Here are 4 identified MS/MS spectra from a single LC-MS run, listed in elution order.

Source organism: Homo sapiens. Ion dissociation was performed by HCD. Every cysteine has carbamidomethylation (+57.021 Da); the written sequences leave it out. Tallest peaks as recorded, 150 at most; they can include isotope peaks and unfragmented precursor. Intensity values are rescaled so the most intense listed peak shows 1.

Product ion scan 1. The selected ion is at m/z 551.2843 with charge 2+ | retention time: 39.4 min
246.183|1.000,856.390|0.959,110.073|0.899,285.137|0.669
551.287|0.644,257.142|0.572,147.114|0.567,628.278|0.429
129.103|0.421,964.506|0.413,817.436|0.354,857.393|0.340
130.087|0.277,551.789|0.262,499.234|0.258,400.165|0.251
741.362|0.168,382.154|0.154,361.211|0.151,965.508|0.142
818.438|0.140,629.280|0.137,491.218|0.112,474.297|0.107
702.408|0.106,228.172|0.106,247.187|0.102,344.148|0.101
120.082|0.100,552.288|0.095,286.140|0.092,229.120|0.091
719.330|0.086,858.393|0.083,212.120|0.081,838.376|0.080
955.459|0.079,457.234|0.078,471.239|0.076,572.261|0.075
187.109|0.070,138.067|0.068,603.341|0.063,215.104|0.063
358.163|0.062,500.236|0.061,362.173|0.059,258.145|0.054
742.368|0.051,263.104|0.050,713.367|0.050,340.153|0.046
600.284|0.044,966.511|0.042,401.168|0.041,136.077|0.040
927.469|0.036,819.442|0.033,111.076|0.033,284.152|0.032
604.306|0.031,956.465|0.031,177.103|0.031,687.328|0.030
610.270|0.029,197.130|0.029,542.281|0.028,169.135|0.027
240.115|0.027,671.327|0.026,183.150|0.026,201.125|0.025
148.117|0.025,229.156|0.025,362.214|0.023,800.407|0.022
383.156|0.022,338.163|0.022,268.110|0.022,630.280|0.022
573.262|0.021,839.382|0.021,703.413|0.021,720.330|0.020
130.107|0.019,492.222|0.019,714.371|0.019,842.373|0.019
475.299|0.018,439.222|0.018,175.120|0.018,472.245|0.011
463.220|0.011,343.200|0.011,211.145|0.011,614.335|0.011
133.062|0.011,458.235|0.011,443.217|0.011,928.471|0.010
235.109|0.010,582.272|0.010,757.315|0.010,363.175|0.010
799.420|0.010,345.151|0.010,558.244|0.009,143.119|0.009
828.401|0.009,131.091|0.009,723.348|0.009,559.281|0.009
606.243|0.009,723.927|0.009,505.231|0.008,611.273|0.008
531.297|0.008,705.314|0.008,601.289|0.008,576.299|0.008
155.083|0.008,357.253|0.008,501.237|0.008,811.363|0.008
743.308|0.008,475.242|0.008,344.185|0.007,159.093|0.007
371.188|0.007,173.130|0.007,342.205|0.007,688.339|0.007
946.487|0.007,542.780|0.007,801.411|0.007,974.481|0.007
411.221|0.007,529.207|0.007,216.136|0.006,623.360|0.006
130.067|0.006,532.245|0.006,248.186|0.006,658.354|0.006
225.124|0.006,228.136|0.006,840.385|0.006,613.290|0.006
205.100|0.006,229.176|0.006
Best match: HFDVEIDVK, very high, 99%
Modifications: none
From protein: Adenosylhomocysteinase (AHCY, P23526)
Peak assignments: 147.114 -> y1 | 246.183 -> y2 | 361.211 -> y3 | 474.297 -> y4 | 603.341 -> y5 | 702.408 -> y6 | 817.436 -> y7 | 964.506 -> y8 | 285.137 -> b2 | 400.165 -> b3 | 499.234 -> b4 | 628.278 -> b5 | 741.362 -> b6 | 371.188 -> b6 2+ | 856.390 -> b7 | 955.459 -> b8 | 129.103 -> y1-H2O | 130.087 -> y1-NH3 | 228.172 -> y2-H2O | 229.156 -> y2-NH3 | 343.200 -> y3-H2O | 344.185 -> y3-NH3 | 799.420 -> y7-H2O | 800.407 -> y7-NH3 | 946.487 -> y8-H2O | 382.154 -> b3-H2O | 610.270 -> b5-H2O | 723.348 -> b6-H2O | 838.376 -> b7-H2O | 257.142 -> a2 | 471.239 -> a4 | 600.284 -> a5 | 713.367 -> a6 | 828.401 -> a7 | 927.469 -> a8 | 542.281 -> prec-H2O 2+ | 551.287 -> prec 2+ | 187.109 -> internal-DV-CO | 201.125 -> internal-VE-CO | 215.104 -> internal-DV | 229.120 -> internal-VE | 235.109 -> internal-FD-CO | 263.104 -> internal-FD | 340.153 -> internal-EID-H2O | 342.205 -> internal-VEI | 344.148 -> internal-DVE | 358.163 -> internal-EID | 362.173 -> internal-FDV | 457.234 -> internal-DVEI | 491.218 -> internal-FDVE | 110.073 -> imm H | 120.082 -> imm F | 111.076 -> imm H isotope | 130.107 -> y1-H2O isotope | 131.091 -> y1-NH3 isotope | 148.117 -> y1 isotope | 229.176 -> y2-H2O isotope | 247.187 -> y2 isotope | 258.145 -> a2 isotope | 286.140 -> b2 isotope | 345.151 -> internal-DVE isotope | 362.214 -> y3 isotope | 363.175 -> internal-FDV isotope | 383.156 -> b3-H2O isotope | 401.168 -> b3 isotope | 458.235 -> internal-DVEI isotope | 472.245 -> a4 isotope | 475.299 -> y4 isotope | 492.222 -> internal-FDVE isotope | 500.236 -> b4 isotope | 501.237 -> b4 2nd isotope | 542.780 -> prec-H2O 2+ isotope | 551.789 -> prec 2+ isotope | 552.288 -> prec 2+ 2nd isotope | 601.289 -> a5 isotope | 611.273 -> b5-H2O isotope | 629.280 -> b5 isotope | 630.280 -> b5 2nd isotope | 703.413 -> y6 isotope | 714.371 -> a6 isotope | 742.368 -> b6 isotope | 801.411 -> y7-NH3 isotope | 818.438 -> y7 isotope | 819.442 -> y7 2nd isotope | 839.382 -> b7-H2O isotope | 840.385 -> b7-H2O 2nd isotope | 857.393 -> b7 isotope | 858.393 -> b7 2nd isotope | 928.471 -> a8 isotope | 956.465 -> b8 isotope | 965.508 -> y8 isotope | 966.511 -> y8 2nd isotope

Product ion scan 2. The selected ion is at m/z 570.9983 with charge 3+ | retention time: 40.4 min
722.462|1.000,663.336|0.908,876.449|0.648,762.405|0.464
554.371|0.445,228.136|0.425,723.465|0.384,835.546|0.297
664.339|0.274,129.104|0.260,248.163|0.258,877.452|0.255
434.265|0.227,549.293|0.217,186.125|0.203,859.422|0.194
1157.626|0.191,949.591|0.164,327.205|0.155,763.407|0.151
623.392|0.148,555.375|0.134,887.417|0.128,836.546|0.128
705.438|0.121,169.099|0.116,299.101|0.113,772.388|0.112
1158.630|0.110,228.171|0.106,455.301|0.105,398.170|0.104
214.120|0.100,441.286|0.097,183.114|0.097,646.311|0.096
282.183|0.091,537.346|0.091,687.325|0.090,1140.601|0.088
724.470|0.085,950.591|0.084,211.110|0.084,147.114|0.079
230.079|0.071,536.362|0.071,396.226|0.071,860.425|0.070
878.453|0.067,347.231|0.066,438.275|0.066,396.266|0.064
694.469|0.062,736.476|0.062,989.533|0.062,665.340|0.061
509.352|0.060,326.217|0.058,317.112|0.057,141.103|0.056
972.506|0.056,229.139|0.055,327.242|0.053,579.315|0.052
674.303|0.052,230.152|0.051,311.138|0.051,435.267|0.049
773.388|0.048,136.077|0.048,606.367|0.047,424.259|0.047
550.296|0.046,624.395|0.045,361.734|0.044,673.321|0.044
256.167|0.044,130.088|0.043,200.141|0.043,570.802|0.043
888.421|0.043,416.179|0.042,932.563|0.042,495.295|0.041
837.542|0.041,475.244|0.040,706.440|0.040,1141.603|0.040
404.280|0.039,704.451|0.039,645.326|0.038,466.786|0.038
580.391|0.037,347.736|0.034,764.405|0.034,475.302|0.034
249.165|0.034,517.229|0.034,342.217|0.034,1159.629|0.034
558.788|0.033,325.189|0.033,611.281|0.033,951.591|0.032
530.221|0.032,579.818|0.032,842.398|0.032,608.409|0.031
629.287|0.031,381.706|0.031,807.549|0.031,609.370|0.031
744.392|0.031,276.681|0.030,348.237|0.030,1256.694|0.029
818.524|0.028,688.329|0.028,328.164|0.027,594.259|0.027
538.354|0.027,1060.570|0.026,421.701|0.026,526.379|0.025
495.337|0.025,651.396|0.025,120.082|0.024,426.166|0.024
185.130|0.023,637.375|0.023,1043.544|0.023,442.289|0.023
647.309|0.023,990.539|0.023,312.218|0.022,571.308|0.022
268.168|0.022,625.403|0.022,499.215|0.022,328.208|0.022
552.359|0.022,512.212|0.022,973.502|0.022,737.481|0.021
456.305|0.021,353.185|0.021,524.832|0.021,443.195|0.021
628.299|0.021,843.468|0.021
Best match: [Carbamyl]-GILKVPAINVNDSVTK, very high, 99%
Modifications: carbamylation on the N-terminus
From protein: Adenosylhomocysteinase (AHCY, P23526)
Peak assignments: 147.114 -> y1 | 248.163 -> y2 | 347.231 -> y3 | 434.265 -> y4 | 549.293 -> y5 | 663.336 -> y6 | 762.405 -> y7 | 381.706 -> y7 2+ | 876.449 -> y8 | 989.533 -> y9 | 1060.570 -> y10 | 1157.626 -> y11 | 579.315 -> y11 2+ | 1256.694 -> y12 | 214.120 -> b2 | 327.205 -> b3 | 455.301 -> b4 | 554.371 -> b5 | 326.217 -> b6 2+ | 722.462 -> b7 | 361.734 -> b7 2+ | 835.546 -> b8 | 949.591 -> b9 | 475.302 -> b9 2+ | 524.832 -> b10 2+ | 129.104 -> y1-H2O | 130.088 -> y1-NH3 | 230.152 -> y2-H2O | 645.326 -> y6-H2O | 646.311 -> y6-NH3 | 744.392 -> y7-H2O | 859.422 -> y8-NH3 | 972.506 -> y9-NH3 | 1043.544 -> y10-NH3 | 1140.601 -> y11-NH3 | 438.275 -> b4-NH3 | 536.362 -> b5-H2O | 537.346 -> b5-NH3 | 704.451 -> b7-H2O | 705.438 -> b7-NH3 | 818.524 -> b8-NH3 | 932.563 -> b9-NH3 | 466.786 -> b9-NH3 2+ | 186.125 -> a2 | 526.379 -> a5 | 694.469 -> a7 | 807.549 -> a8 | 141.103 -> internal-PA-CO | 169.099 -> internal-PA | 185.130 -> internal-AI | 200.141 -> internal-IN-CO | 228.136 -> internal-IN | 228.171 -> internal-KV | 230.079 -> internal-ND | 268.168 -> internal-VPA | 282.183 -> internal-PAI | 299.101 -> internal-NDS-H2O | 317.112 -> internal-NDS | 328.164 -> internal-NVN | 396.226 -> internal-PAIN | 396.266 -> internal-KVPA | 416.179 -> internal-VNDS | 443.195 -> internal-NVND | 495.295 -> internal-PAINV | 229.139 -> internal-IN isotope | 249.165 -> y2 isotope | 328.208 -> b3 isotope | 348.237 -> y3 isotope | 435.267 -> y4 isotope | 456.305 -> b4 isotope | 538.354 -> b5-NH3 isotope | 550.296 -> y5 isotope | 555.375 -> b5 isotope | 579.818 -> y11 2+ isotope | 647.309 -> y6-NH3 isotope | 664.339 -> y6 isotope | 665.340 -> y6 2nd isotope | 706.440 -> b7-NH3 isotope | 723.465 -> b7 isotope | 724.470 -> b7 2nd isotope | 763.407 -> y7 isotope | 764.405 -> y7 2nd isotope | 836.546 -> b8 isotope | 837.542 -> b8 2nd isotope | 860.425 -> y8-NH3 isotope | 877.452 -> y8 isotope | 878.453 -> y8 2nd isotope | 950.591 -> b9 isotope | 951.591 -> b9 2nd isotope | 973.502 -> y9-NH3 isotope | 990.539 -> y9 isotope | 1141.603 -> y11-NH3 isotope | 1158.630 -> y11 isotope | 1159.629 -> y11 2nd isotope

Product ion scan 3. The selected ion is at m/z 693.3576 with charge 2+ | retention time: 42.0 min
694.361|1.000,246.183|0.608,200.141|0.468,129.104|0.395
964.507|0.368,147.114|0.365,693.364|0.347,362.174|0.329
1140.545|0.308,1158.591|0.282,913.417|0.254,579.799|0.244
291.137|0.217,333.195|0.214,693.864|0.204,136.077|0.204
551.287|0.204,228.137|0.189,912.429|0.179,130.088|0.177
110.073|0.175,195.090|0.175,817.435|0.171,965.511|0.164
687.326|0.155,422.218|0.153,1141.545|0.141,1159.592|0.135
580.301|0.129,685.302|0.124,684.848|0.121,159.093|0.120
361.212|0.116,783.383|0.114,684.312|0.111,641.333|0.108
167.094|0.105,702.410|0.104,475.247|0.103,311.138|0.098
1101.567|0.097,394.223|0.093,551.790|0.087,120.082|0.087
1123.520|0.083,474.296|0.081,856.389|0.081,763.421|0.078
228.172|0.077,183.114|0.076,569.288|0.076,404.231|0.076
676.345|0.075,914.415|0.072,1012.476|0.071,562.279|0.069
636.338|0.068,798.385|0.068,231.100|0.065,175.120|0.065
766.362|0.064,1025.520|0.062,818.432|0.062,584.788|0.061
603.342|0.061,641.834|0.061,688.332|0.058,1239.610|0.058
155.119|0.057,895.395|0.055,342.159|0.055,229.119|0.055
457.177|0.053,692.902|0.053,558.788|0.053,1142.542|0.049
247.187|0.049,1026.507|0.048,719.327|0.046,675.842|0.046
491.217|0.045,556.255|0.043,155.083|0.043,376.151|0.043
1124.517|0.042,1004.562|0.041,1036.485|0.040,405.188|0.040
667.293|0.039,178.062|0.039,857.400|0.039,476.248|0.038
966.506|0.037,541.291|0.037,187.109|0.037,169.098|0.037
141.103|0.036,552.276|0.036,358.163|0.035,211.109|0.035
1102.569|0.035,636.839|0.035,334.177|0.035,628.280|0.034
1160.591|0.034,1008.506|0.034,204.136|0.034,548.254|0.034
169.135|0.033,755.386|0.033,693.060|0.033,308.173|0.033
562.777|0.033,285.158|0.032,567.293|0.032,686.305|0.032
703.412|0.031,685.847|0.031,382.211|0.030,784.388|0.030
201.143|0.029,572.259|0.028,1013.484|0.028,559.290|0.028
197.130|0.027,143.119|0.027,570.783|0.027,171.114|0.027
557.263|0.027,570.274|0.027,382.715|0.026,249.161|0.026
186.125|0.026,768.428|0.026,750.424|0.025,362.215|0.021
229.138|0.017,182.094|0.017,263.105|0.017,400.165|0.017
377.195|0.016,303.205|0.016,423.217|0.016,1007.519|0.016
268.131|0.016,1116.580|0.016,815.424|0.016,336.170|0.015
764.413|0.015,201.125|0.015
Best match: NIGHFDVEIDVK, very high, 99%
Modifications: none
From protein: Adenosylhomocysteinase (AHCY, P23526)
Peak assignments: 147.114 -> y1 | 246.183 -> y2 | 361.212 -> y3 | 474.296 -> y4 | 603.342 -> y5 | 702.410 -> y6 | 817.435 -> y7 | 964.507 -> y8 | 1101.567 -> y9 | 551.287 -> y9 2+ | 1158.591 -> y10 | 579.799 -> y10 2+ | 636.338 -> y11 2+ | 228.137 -> b2 | 285.158 -> b3 | 422.218 -> b4 | 569.288 -> b5 | 684.312 -> b6 | 783.383 -> b7 | 912.429 -> b8 | 1025.520 -> b9 | 1140.545 -> b10 | 1239.610 -> b11 | 129.104 -> y1-H2O | 130.088 -> y1-NH3 | 228.172 -> y2-H2O | 211.109 -> b2-NH3 | 268.131 -> b3-NH3 | 405.188 -> b4-NH3 | 667.293 -> b6-NH3 | 766.362 -> b7-NH3 | 895.395 -> b8-NH3 | 1123.520 -> b10-NH3 | 200.141 -> a2 | 394.223 -> a4 | 541.291 -> a5 | 755.386 -> a7 | 684.848 -> prec-NH3 2+ | 693.364 -> prec 2+ | 143.119 -> internal-IG-CO | 167.094 -> internal-GH-CO | 171.114 -> internal-IG | 195.090 -> internal-GH | 201.125 -> internal-VE-CO | 229.119 -> internal-VE | 263.105 -> internal-FD | 308.173 -> internal-IGH | 342.159 -> internal-GHF | 358.163 -> internal-EID | 362.174 -> internal-FDV | 400.165 -> internal-HFD | 491.217 -> internal-FDVE | 110.073 -> imm H | 120.082 -> imm F | 201.143 -> a2 isotope | 229.138 -> b2 isotope | 247.187 -> y2 isotope | 362.215 -> y3 isotope | 551.790 -> y9 2+ isotope | 580.301 -> y10 2+ isotope | 636.839 -> y11 2+ isotope | 693.864 -> prec 2+ isotope | 703.412 -> y6 isotope | 784.388 -> b7 isotope | 818.432 -> y7 isotope | 965.511 -> y8 isotope | 966.506 -> y8 2nd isotope | 1102.569 -> y9 isotope | 1124.517 -> b10-NH3 isotope | 1141.545 -> b10 isotope | 1142.542 -> b10 2nd isotope | 1159.592 -> y10 isotope | 1160.591 -> y10 2nd isotope

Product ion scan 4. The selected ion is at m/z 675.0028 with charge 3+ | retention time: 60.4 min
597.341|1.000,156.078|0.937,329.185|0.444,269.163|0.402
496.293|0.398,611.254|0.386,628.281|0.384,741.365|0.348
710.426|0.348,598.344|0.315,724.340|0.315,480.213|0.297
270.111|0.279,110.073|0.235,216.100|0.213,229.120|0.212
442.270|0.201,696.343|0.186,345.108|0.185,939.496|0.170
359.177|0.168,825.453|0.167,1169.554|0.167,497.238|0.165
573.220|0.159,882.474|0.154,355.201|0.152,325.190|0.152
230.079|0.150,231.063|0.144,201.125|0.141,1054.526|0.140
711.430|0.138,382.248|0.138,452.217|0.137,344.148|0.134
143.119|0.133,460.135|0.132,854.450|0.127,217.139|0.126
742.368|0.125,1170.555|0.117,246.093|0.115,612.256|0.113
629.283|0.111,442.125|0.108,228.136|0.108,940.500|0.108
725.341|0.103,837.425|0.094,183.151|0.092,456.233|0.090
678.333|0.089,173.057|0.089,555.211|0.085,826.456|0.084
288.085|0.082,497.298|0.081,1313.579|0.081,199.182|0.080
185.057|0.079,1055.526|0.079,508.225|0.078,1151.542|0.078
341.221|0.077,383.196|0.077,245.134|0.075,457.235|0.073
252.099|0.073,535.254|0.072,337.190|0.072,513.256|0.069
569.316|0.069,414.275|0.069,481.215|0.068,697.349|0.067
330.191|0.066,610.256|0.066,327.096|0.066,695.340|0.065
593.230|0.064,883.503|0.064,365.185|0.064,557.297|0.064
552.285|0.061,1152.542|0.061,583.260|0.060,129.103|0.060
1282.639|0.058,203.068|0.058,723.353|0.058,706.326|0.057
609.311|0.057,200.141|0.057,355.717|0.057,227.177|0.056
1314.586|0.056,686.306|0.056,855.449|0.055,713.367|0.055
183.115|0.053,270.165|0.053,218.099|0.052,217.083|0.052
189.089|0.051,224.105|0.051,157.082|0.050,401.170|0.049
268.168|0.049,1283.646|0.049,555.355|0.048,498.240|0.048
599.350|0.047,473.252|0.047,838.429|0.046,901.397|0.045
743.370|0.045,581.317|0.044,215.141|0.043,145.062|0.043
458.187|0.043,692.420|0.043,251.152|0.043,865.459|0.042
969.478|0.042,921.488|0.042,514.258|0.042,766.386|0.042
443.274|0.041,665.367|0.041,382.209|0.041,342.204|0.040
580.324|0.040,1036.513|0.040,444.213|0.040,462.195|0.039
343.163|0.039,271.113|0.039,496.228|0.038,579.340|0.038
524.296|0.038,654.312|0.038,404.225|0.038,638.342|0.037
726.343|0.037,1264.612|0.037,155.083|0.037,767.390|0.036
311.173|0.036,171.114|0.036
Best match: DGPLNMILDDGGDLTNLIH, very high, 99%
Modifications: none
From protein: Adenosylhomocysteinase (AHCY, P23526)
Peak assignments: 156.078 -> y1 | 269.163 -> y2 | 382.248 -> y3 | 496.293 -> y4 | 597.341 -> y5 | 710.426 -> y6 | 355.717 -> y6 2+ | 825.453 -> y7 | 882.474 -> y8 | 939.496 -> y9 | 1054.526 -> y10 | 1169.554 -> y11 | 1282.639 -> y12 | 173.057 -> b2 | 270.111 -> b3 | 383.196 -> b4 | 497.238 -> b5 | 628.281 -> b6 | 741.365 -> b7 | 854.450 -> b8 | 969.478 -> b9 | 1313.579 -> b13 | 251.152 -> y2-H2O | 692.420 -> y6-H2O | 404.225 -> y7-H2O 2+ | 921.488 -> y9-H2O | 1036.513 -> y10-H2O | 1151.542 -> y11-H2O | 252.099 -> b3-H2O | 365.185 -> b4-H2O | 480.213 -> b5-NH3 | 611.254 -> b6-NH3 | 723.353 -> b7-H2O | 724.340 -> b7-NH3 | 837.425 -> b8-NH3 | 145.062 -> a2 | 355.201 -> a4 | 713.367 -> a7 | 826.456 -> a8 | 155.083 -> internal-GP | 199.182 -> internal-IL-CO | 200.141 -> internal-LN-CO | 201.125 -> internal-LD-CO | 203.068 -> internal-DD-CO | 215.141 -> internal-LT | 216.100 -> internal-TN | 217.139 -> internal-MI-CO | 218.099 -> internal-NM-CO | 227.177 -> internal-IL | 228.136 -> internal-LN | 229.120 -> internal-LD | 230.079 -> internal-DGG | 231.063 -> internal-DD | 245.134 -> internal-MI | 246.093 -> internal-NM | 268.168 -> internal-GPL | 288.085 -> internal-DDG | 311.173 -> internal-LTN-H2O | 325.190 -> internal-PLN | 329.185 -> internal-LTN | 341.221 -> internal-NLI | 342.204 -> internal-ILD | 343.163 -> internal-GGDL | 344.148 -> internal-LDD | 345.108 -> internal-DDGG | 359.177 -> internal-LNM | 382.209 -> internal-GPLN | 401.170 -> internal-LDDG | 442.270 -> internal-LTNL | 444.213 -> internal-DLTN | 456.233 -> internal-PLNM | 457.235 -> internal-ILDD | 569.316 -> internal-PLNMI | 110.073 -> imm H | 157.082 -> y1 isotope | 270.165 -> y2 isotope | 271.113 -> b3 isotope | 330.191 -> internal-LTN isotope | 443.274 -> internal-LTNL isotope | 481.215 -> b5-NH3 isotope | 497.298 -> y4 isotope | 498.240 -> b5 isotope | 598.344 -> y5 isotope | 599.350 -> y5 2nd isotope | 612.256 -> b6-NH3 isotope | 629.283 -> b6 isotope | 711.430 -> y6 isotope | 725.341 -> b7-NH3 isotope | 726.343 -> b7-NH3 2nd isotope | 742.368 -> b7 isotope | 743.370 -> b7 2nd isotope | 838.429 -> b8-NH3 isotope | 855.449 -> b8 isotope | 940.500 -> y9 isotope | 1055.526 -> y10 isotope | 1152.542 -> y11-H2O isotope | 1170.555 -> y11 isotope | 1283.646 -> y12 isotope | 1314.586 -> b13 isotope